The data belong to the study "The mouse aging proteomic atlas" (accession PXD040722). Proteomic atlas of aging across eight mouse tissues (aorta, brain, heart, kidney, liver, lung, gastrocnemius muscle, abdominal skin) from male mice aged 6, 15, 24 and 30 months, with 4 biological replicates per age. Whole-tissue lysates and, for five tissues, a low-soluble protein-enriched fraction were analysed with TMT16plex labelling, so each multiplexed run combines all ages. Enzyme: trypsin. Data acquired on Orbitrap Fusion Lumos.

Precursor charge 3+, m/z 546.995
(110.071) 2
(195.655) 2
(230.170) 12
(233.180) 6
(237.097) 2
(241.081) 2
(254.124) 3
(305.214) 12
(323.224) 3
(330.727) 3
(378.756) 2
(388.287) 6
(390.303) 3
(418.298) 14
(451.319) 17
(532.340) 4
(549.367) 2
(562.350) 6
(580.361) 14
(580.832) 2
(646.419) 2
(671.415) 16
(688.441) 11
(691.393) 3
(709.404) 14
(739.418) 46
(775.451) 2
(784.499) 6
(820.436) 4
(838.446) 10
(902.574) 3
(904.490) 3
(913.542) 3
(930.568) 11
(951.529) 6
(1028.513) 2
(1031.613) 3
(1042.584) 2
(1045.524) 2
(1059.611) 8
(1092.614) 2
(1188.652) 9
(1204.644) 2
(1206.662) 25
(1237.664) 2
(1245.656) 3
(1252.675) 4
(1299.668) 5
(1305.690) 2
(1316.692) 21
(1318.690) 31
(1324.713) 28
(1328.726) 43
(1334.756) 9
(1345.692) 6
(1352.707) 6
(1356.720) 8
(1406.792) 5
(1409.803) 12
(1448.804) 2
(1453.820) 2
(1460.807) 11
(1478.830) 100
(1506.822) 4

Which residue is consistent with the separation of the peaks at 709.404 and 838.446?
The match is glutamate (E): gap 129.042, residue mass 129.043.

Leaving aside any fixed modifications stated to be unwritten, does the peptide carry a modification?
Yes, record a TMTpro tag on the N-terminus and a TMTpro tag on K8.

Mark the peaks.
451.32 → y1
671.42 → b3-17
709.40 → y3
418.30 → b1
580.36 → y2
305.21 → cleaved tag
688.44 → b3
930.57 → b5
838.45 → y4
1188.65 → b7
1059.61 → b6
784.50 → b4-17
951.53 → y5
562.35 → y2-18
820.44 → y4-18
532.34 → b2
913.54 → b5-17
1031.61 → a6
390.30 → a1
691.39 → y3-18
902.57 → a5
1042.58 → b6-17
1204.64 → y7-17

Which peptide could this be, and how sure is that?
[TMTpro]-INRIEEEK[TMTpro]
Certainty: 0.99
Runners-up: none close